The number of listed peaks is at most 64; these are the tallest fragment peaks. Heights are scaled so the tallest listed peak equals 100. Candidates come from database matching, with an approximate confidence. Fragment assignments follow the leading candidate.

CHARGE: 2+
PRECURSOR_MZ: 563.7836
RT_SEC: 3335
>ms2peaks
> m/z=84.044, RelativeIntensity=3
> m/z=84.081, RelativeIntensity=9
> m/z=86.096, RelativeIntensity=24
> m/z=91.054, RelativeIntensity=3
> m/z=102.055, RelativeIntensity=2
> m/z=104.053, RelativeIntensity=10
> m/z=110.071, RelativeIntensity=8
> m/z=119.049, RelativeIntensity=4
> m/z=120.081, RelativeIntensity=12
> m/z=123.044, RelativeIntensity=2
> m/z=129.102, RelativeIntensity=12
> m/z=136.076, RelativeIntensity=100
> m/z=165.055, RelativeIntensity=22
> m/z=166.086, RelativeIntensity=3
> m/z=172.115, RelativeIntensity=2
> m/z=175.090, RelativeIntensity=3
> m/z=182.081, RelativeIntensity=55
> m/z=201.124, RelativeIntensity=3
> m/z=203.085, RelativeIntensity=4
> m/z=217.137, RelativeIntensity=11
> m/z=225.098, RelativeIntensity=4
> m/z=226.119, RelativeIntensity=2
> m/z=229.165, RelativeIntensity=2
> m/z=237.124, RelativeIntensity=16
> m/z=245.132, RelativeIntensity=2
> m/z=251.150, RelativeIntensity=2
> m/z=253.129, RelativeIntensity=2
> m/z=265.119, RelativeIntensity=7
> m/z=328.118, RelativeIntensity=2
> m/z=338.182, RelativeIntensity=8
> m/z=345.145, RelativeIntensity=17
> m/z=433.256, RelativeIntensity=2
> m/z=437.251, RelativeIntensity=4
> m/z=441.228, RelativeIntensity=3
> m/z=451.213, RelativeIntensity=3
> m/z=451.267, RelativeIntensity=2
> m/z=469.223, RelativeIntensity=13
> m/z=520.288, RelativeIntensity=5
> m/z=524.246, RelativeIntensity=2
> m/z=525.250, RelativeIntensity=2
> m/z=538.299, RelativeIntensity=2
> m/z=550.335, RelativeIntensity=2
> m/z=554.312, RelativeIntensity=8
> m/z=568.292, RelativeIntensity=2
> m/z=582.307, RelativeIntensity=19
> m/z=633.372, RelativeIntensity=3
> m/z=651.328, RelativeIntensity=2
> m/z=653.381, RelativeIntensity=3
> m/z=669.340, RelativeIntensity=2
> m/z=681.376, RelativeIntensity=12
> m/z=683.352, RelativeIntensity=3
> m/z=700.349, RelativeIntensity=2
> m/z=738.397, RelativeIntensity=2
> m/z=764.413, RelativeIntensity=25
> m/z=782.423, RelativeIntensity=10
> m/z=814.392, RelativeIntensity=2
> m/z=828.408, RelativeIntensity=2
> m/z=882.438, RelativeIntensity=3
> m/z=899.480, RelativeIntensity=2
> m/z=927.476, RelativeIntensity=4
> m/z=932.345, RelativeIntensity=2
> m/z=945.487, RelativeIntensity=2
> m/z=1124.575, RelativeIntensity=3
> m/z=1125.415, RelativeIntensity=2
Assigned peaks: 182.081 y1 +Y; 345.145 y2 +Y; 882.438 y7; 245.132 b2 +MI; 469.223 b4 +SH; 582.307 b5 +I; 681.376 b6 +V; 782.423 b7 +T; 945.487 b8 +Y; 451.213 b4-18; 764.413 b7-18; 927.476 b8-18; 217.137 a2; 441.228 a4; 554.312 a5; 653.381 a6; 201.124 int IS; 225.098 int SH; 237.124 int TY-28; 251.150 int HI; 265.119 int TY; 338.182 int ISH; 437.251 int SHIV; 451.267 int ISHI; 86.096 imm(L/I); 104.053 imm(M); 110.071 imm(H); 136.076 imm(Y)
Ranking: {"MISHIVTYY": "very strong, 99%"}
Calculated mass: 1125.5529 Da; Precursor error: -0.2 ppm; Explained intensity: 74%; Bond coverage: 6 of 8; Source protein: Cytochrome c oxidase subunit 1 (MT-CO1, P00395)

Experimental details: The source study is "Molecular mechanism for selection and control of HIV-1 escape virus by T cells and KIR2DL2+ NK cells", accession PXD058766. Species in the dataset: Homo sapiens and Human immunodeficiency virus 1. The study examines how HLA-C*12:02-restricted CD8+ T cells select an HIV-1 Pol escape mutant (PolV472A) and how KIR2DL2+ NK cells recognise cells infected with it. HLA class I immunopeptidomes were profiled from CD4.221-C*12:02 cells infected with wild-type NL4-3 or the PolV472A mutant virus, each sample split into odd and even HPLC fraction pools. The sample: strain: CD4.221-C*12:02; material: B lymphoblastoid cells; treatment: HIV-1 NL4-3 PolV472A infection; genotype: virus Pol V472A mutant; time: 3 days post infection; extract: HLA class I peptides (W6/32 immunoprecipitation); fraction: even fraction pool. The peptides under study were measured in the absence of a protease digestion step. Which instrument? Q Exactive HF.